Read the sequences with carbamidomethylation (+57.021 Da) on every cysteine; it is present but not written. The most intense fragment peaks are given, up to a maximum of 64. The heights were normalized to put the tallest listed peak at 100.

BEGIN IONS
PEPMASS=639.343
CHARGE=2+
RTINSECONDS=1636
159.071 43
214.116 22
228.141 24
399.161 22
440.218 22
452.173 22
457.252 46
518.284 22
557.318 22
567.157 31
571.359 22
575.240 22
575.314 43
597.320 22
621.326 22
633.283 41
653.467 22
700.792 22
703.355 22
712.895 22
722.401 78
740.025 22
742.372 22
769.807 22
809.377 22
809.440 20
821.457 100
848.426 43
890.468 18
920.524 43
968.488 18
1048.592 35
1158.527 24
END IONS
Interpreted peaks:
* 518.284 = y4
* 575.314 = y5
* 722.401 = y6
* 821.457 = y7
* 920.524 = y8
* 1048.592 = y9
* 159.071 = b2
* 457.252 = b5
* 703.355 = b7
* 557.318 = y5-H2O
* 440.218 = b5-NH3
* 742.372 = b8-H2O
ID: SAAQVVFGTIER - very high, 99%
Modifications: none
Chemical formula: C56H92N16O18
Monoisotopic mass: 1276.6776 Da
Matched intensity: 50%
Bonds covered: 7 of 11
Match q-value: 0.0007
From protein: ABC transporter, ATP-binding protein (T265_13344, A0A075A1W2)
Residues: 303-314
Protein's organism: Opisthorchis viverrini

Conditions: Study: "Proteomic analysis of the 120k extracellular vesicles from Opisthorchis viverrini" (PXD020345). The sample was prepared from Opisthorchis viverrini. The study characterises the proteome of purified 120k extracellular vesicles secreted by adult Opisthorchis viverrini liver flukes. The vesicles were split by sequential extraction into surface peptides released by trypsin shaving, intravesicular cargo proteins and membrane proteins. Cargo and membrane proteins were each run on a gel and cut into five slices. The sample: material: 120k extracellular vesicles from adult worm excretory/secretory products; medium: RPMI 1640 with 1% glucose; extract: intravesicular cargo proteins (sonication release); fraction: gel slice 2. Proteins were digested with trypsin. These spectra were measured on TripleTOF 6600.